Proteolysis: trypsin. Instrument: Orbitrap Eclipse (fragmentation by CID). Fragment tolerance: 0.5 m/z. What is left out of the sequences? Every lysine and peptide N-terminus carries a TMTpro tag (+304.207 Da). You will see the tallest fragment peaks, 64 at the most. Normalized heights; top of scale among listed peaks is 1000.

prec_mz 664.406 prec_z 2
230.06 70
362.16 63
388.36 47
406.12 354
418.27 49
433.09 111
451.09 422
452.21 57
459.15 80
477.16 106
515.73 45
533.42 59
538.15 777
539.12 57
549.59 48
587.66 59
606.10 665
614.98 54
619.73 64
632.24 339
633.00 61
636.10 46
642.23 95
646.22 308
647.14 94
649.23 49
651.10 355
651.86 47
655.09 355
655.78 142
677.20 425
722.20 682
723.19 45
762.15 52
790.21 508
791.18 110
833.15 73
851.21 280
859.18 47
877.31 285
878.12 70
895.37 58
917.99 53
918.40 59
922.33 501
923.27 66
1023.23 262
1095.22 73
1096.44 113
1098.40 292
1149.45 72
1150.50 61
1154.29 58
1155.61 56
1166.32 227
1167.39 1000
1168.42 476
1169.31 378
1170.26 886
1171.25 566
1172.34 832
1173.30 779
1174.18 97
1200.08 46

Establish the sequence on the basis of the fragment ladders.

The neutral mass of the precursor (m/z 664.406, 2+) is 1326.797 Da.

In the y series, reading runs from the C-terminus and begins at water plus a proton (19.018):
y1 451.09: +432.07 = K(+304.21)
y2 538.15: +87.06 = S
y3 651.10: +112.95 = L/I
y4 722.20: +71.10 = A
y5 851.21: +129.01 = E
y6 922.33: +71.12 = A
The last y ion falls 405.47 short of MH+, which corresponds to T with the terminal +304.21

With a proton (1.007) as the starting point, the b ladder from the N-terminus reads:
b1 406.12: +405.11 = T with the terminal +304.21
b2 477.16: +71.04 = A
b3 606.10: +128.94 = E
b4 677.20: +71.10 = A
b5 790.21: +113.01 = L/I
b6 877.31: +87.10 = S
Last b ion to whole peptide (MH+, less water): 432.48 = K(+304.21)

Answer: the peptide is TAEALSK, with calculated mass 1326.800 Da. The ladders do not distinguish L from I.

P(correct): 0.99
Fragment annotation: [(451.09, "y_1"), (538.15, "y_2"), (651.10, "y_3"), (722.20, "y_4"), (851.21, "y_5"), (922.33, "y_6"), (406.12, "b_1"), (477.16, "b_2"), (606.10, "b_3"), (677.20, "b_4"), (790.21, "b_5"), (877.31, "b_6"), (433.09, "y_1-H2O"), (459.15, "b_2-H2O"), (859.18, "b_6-H2O"), (649.23, "a_4"), (655.09, "precursor-H2O 2+"), (452.21, "y_1 iso1"), (539.12, "y_2 iso1"), (723.19, "y_4 iso1"), (791.18, "b_5 iso1"), (878.12, "b_6 iso1"), (923.27, "y_6 iso1")]